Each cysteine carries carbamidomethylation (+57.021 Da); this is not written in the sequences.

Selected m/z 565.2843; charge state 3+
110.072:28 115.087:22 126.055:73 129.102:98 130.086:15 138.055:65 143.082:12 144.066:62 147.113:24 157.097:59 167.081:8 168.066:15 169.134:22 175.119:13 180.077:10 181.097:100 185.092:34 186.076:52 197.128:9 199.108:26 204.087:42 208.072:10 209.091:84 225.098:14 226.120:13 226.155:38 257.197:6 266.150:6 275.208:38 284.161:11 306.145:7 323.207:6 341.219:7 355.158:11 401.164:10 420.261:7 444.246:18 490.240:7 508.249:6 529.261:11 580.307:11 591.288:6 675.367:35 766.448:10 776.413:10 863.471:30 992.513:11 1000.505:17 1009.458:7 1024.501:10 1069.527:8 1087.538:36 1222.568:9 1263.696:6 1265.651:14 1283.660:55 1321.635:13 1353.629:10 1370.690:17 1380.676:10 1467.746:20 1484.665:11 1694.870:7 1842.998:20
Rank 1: EPPSPVSHSTPTSDKK
Match probability: 0.99
Next best: nothing close
Chemical formula: C72H116N20O27; Precursor error: -0.5 ppm; Cleavages seen: 9 of 15; Measured neutral mass: 1692.831 Da
Fragment assignments: Imm-H (110.072), y(1)-H2O (129.102), y(1)-NH3 (130.086), y(1) (147.113), a(2) (199.108), b(2)-H2O (209.091), y(2)-H2O (257.197), internal-SPV-H2O (266.150), y(2) (275.208), internal-SPV (284.161), b(3)-H2O (306.145), internal-PTSD (401.164), internal-PVSHS (508.249), internal-PTSDK (529.261), y(6) (675.367), y(7) (776.413), y(9) (1000.505), y(10)-H2O (1069.527), y(10) (1087.538), y(12)-H2O (1265.651), y(12) (1283.660), y(13) (1370.690), y(14) (1467.746)

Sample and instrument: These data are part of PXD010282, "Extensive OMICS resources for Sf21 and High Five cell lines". The study's record names Spodoptera frugiperda and Trichoplusia ni. Conditions of this sample: strain: Sf21; material: cells; extract: tryptic peptides, high pH reversed-phase prefractionated; method: MaxQuant Andromeda peak list, HCD FTMS. Digestion of the proteins employed trypsin. Note that fragments of known charge are reported as if singly charged.